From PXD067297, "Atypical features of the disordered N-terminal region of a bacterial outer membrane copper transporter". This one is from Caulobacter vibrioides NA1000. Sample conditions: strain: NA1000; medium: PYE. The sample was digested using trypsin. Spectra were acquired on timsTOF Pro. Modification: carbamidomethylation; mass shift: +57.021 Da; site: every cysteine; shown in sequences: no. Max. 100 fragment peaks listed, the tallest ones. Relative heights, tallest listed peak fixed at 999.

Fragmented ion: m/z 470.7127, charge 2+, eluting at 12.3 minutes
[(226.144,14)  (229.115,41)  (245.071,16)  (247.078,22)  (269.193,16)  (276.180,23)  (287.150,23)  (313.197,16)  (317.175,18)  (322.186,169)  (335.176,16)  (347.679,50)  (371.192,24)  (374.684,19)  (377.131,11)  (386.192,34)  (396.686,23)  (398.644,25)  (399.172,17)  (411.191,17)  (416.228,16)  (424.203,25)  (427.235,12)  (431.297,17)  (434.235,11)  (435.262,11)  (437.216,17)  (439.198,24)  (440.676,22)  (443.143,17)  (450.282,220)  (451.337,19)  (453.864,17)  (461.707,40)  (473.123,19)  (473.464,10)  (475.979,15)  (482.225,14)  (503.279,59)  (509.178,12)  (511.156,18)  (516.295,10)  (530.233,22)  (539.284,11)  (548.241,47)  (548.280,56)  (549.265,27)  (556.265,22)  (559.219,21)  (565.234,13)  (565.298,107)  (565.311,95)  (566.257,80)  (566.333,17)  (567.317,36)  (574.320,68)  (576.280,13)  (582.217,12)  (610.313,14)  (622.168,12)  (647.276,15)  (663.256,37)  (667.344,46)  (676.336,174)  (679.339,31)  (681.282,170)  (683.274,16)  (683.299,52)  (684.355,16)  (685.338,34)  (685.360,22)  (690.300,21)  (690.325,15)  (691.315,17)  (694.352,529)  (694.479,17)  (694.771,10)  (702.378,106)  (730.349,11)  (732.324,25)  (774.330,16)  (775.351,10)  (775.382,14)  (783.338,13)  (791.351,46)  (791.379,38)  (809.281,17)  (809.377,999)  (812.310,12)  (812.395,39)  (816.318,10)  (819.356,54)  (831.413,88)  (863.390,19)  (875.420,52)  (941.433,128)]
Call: MDEDFRK
Est. probability: 95%
Lower-ranked matches: nothing close
Molecular formula: C39H61N11O14S | Precursor error: -1.2 ppm | Matched intensity: 45% | Cleavages seen: 4 of 6 | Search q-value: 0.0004 | From protein: NADP-dependent malic enzyme (CCNA_02704, A0A0H3CCV7) | Protein's organism: Caulobacter vibrioides
Fragment annotation:
* 247.078 = b2+
* 347.679 = y5++
* 450.282 = y3+
* 461.707 = precursor-H2O++
* 548.280 = y4-NH3+
* 565.311 = y4+
* 676.336 = y5-H2O+
* 694.352 = y5+
* 809.377 = y6+